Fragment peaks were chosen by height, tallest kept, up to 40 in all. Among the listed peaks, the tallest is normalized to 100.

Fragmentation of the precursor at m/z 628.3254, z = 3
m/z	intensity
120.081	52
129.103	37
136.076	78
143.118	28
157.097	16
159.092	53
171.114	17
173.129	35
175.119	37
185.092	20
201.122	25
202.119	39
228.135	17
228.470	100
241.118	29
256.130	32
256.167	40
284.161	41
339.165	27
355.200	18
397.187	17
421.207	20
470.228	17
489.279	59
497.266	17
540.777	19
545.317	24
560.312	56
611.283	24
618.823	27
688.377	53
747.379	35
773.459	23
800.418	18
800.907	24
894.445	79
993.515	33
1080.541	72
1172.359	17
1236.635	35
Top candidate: [Acetyl]-AGLYSLGVSVFSDQGGRK
Est. probability: 90%
Molecular formula: C83H131N23O27; Theoretical neutral mass: 1881.9585 Da; Backbone bonds with an ion: 7 of 17; Protein's organism: Homo sapiens; Precursor neutral mass: 1881.954 Da
Explained peaks:
y5	545.317
y7	747.379
y8	894.445
y9	993.515
y9^2	497.266
y10	1080.541
y10^2	540.777
y12	1236.635
y12^2	618.823
y15^2	800.418
b3	284.161
y1-H2O	129.103
a3	256.167
internal GL-CO	143.118
internal GV	157.097
internal GL	171.114
internal SL-CO	173.129
internal SL	201.122
internal GLYS	421.207
imm. F	120.081
imm. Y	136.076

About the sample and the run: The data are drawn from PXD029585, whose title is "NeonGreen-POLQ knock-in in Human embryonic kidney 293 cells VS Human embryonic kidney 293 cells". The sample originates from Homo sapiens. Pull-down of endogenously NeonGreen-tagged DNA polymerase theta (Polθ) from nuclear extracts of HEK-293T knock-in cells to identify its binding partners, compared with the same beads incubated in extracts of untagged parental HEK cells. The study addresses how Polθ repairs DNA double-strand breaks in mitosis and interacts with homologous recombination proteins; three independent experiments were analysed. Digestion: trypsin. Fragmentation by HCD; spectra measured on Orbitrap Exploris 480.